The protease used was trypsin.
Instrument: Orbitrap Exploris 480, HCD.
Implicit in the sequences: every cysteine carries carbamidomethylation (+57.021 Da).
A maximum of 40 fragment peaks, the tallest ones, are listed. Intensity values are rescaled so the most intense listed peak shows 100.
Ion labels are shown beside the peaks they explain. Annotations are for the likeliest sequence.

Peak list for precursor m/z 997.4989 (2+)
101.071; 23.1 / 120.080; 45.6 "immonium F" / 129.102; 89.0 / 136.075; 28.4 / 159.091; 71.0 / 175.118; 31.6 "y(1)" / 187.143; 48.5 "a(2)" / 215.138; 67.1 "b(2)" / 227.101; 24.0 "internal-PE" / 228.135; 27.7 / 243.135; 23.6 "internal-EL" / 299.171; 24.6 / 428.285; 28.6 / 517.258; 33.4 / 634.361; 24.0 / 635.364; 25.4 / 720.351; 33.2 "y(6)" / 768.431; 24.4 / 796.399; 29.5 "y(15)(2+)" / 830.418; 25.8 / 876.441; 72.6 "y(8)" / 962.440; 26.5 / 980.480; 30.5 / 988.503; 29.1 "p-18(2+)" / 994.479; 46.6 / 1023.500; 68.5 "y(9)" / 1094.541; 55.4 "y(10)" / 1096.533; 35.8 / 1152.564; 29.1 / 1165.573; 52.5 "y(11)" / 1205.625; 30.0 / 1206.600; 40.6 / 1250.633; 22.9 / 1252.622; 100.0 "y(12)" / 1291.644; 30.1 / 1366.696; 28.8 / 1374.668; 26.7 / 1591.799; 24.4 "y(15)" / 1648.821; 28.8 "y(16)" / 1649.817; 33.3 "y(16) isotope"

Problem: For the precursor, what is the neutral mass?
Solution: First m/z − 1.00728, then × 2: 1992.983 Da.

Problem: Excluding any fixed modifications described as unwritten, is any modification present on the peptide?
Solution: No reportable modification.

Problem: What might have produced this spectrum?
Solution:
1. TLMGPELSAAFGVSEDTLR, very strong

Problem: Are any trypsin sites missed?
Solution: Zero missed sites.

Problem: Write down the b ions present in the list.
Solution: b2.

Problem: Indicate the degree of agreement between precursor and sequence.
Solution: The theoretical value, m/z 997.4986, yields a relative error of +0.3 ppm.